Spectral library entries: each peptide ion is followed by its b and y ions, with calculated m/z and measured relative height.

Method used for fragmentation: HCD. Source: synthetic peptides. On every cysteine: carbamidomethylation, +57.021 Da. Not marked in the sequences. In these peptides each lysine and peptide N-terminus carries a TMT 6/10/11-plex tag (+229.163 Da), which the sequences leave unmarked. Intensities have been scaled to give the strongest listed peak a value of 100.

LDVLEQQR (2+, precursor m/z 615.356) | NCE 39
[927.535] 22 <b6>
[887.458] 35 <y7>
[799.476] 65 <b5>
[772.431] 80 <y6>
[673.363] 14 <y5>
[670.434] 62 <b4>
[560.279] 10 <y4>
[557.350] 67 <b3>
[458.281] 100 <b2>
[431.236] 39 <y3>
[343.254] 29 <b1>
[303.178] 7 <y2>
[175.119] 74 <y1>

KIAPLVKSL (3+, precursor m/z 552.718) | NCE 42
[1080.755] 6 <b6>
[1069.718] 6 <y8>
[981.686] 8 <b5>
[956.634] 12 <y7>
[885.597] 44 <y6>
[868.602] 2 <b4>
[788.544] 11 <y5>
[771.549] 21 <b3>
[700.512] 13 <b2>
[675.460] 27 <y4>
[587.428] 29 <b1>
[576.392] 35 <y3>
[540.881] 18 <b6^2>
[491.347] 42 <b5^2>
[443.302] 3 <y6^2>
[434.805] 15 <b4^2>
[386.278] 100 <b3^2>
[350.760] 66 <b2^2>
[294.218] 55 <b1^2>
[219.134] 2 <y2>
[132.102] 2 <y1>

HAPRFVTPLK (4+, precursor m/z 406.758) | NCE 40
[838.489] 3 <b5>
[586.413] 10 <y3>
[519.806] 9 <b7^2>
[489.360] 34 <y2>
[469.282] 17 <b6^2>
[438.266] 17 <b2>
[419.748] 18 <b5^2>
[379.224] 1 <b8^3>
[376.276] 100 <y1>
[367.229] 28 <b1>
[346.214] 52 <b4^2>
[293.710] 3 <y3^2>
[280.168] 2 <b5^3>
[268.163] 1 <b3^2>
[231.145] 3 <b4^3>
[219.637] 2 <b2^2>
[184.118] 9 <b1^2>

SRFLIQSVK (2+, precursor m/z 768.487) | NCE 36
[1160.699] 17 <b8>
[1063.671] 20 <y7>
[1061.630] 13 <b7>
[974.598] 9 <b6>
[916.603] 12 <y6>
[846.540] 12 <b5>
[803.519] 14 <y5>
[733.456] 7 <b4>
[690.435] 44 <y4>
[620.372] 4 <b3>
[610.390] 3 <y8^2>
[580.853] 3 <b8^2>
[562.376] 22 <y3>
[531.319] 7 <b7^2>
[475.344] 14 <y2>
[473.303] 18 <b2>
[376.276] 100 <y1>
[317.202] 4 <b1>

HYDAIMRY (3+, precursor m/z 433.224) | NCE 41
[768.371] 12 <y6>
[716.357] 5 <b4>
[653.344] 22 <y5>
[645.319] 31 <b3>
[582.307] 14 <y4>
[530.292] 7 <b2>
[469.223] 27 <y3>
[367.229] 100 <b1>
[358.682] 1 <b4^2>
[338.182] 7 <y2>
[323.163] 28 <b3^2>
[265.650] 2 <b2^2>
[184.118] 14 <b1^2>
[182.081] 3 <y1>

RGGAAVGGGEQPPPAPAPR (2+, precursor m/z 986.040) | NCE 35
[1699.908] 14 <b17>
[1585.808] 74 <y18>
[1531.818] 41 <b15>
[1528.787] 14 <y17>
[1471.765] 10 <y16>
[1400.728] 16 <y15>
[1329.691] 17 <y14>
[1266.675] 11 <b12>
[1230.623] 47 <y13>
[1173.601] 11 <y12>
[1169.622] 87 <b11>
[1116.580] 14 <y11>
[1059.558] 6 <y10>
[1041.564] 88 <b10>
[930.516] 54 <y9>
[912.521] 14 <b9>
[898.984] 19 <b18^2>
[855.500] 9 <b8>
[850.458] 15 <b17^2>
[802.457] 100 <y8>
[766.413] 26 <b15^2>
[741.457] 6 <b6>
[730.894] 10 <b14^2>
[705.404] 20 <y7>
[682.368] 16 <b13^2>
[642.388] 8 <b5>
[633.841] 51 <b12^2>
[608.352] 11 <y6>
[585.315] 61 <b11^2>
[521.286] 10 <b10^2>
[443.293] 6 <b2>
[440.262] 36 <y4>
[386.271] 41 <b1>
[272.172] 25 <y2>
[175.119] 25 <y1>

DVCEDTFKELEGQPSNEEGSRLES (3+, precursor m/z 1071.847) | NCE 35
[1760.793] 9 <y16>
[1631.751] 9 <y15>
[1518.667] 17 <y14>
[1435.172] 6 <y23^2>
[1389.624] 47 <y13>
[1385.637] 9 <y22^2>
[1332.603] 6 <y12>
[1283.605] 6 <b18^2>
[1219.083] 9 <b17^2>
[1204.544] 83 <y11>
[1183.587] 32 <y19^2>
[1154.562] 6 <b16^2>
[1096.482] 9 <b7>
[1059.529] 9 <y17^2>
[1020.459] 9 <y9>
[1005.498] 77 <b13^2>
[949.413] 13 <b6>
[941.469] 36 <b12^2>
[912.958] 57 <b11^2>
[906.416] 9 <y8>
[848.366] 72 <b5>
[791.895] 72 <b9^2>
[777.374] 30 <y7>
[733.339] 19 <b4>
[727.374] 45 <b8^2>
[648.331] 51 <y6>
[604.296] 13 <b3>
[602.776] 9 <y11^2>
[444.266] 21 <b2>
[345.197] 100 <b1>

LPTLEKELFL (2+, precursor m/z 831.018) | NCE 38
[1318.782] 57 <y9>
[1221.729] 5 <y8>
[1120.682] 5 <y7>
[1007.597] 9 <y6>
[878.555] 14 <y5>
[783.481] 8 <b5>
[765.471] 18 <b9^2>
[691.937] 24 <b8^2>
[659.895] 4 <y9^2>
[654.439] 7 <b4>
[635.395] 31 <b7^2>
[570.873] 6 <b6^2>
[541.355] 4 <b3>
[343.254] 100 <b1>
[279.170] 4 <y2>

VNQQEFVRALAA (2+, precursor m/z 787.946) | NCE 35
[1301.716] 2 <b9>
[1246.654] 76 <y11>
[1132.611] 18 <y10>
[1074.578] 20 <b7>
[1004.552] 18 <y9>
[975.510] 47 <b6>
[876.494] 18 <y8>
[828.441] 81 <b5>
[747.451] 48 <y7>
[743.422] 49 <b11^2>
[707.904] 62 <b10^2>
[699.399] 41 <b4>
[651.362] 28 <b9^2>
[615.843] 83 <b8^2>
[600.383] 13 <y6>
[571.340] 35 <b3>
[501.314] 20 <y5>
[443.282] 42 <b2>
[345.213] 2 <y4>
[329.239] 100 <b1>
[274.176] 3 <y3>
[161.092] 16 <y2>

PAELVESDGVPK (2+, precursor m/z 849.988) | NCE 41
[1226.647] 4 <b10>
[1127.578] 11 <b9>
[1070.557] 9 <b8>
[1059.588] 1 <y8>
[960.520] 2 <y7>
[955.530] 2 <b7>
[868.498] 10 <b6>
[831.477] 3 <y6>
[744.445] 1 <y5>
[739.455] 16 <b5>
[640.387] 30 <b4>
[629.418] 12 <y4>
[572.397] 2 <y3>
[527.303] 49 <b3>
[473.328] 100 <y2>
[398.260] 16 <b2>
[376.276] 13 <y1>
[327.223] 1 <b1>

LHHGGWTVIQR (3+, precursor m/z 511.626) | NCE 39
[1053.559] 4 <y9>
[917.494] 20 <b6>
[916.500] 46 <y8>
[859.478] 19 <y7>
[802.457] 10 <y6>
[731.415] 4 <b5>
[674.394] 2 <b4>
[617.372] 10 <b3>
[616.378] 32 <y5>
[559.309] 2 <b8^2>
[527.283] 12 <y9^2>
[515.330] 16 <y4>
[509.775] 6 <b7^2>
[480.313] 100 <b2>
[459.251] 4 <b6^2>
[430.243] 2 <y7^2>
[416.262] 12 <y3>
[366.211] 27 <b5^2>
[343.254] 53 <b1>
[337.700] 23 <b4^2>
[309.190] 16 <b3^2>
[303.178] 10 <y2>
[240.660] 3 <b2^2>
[175.119] 39 <y1>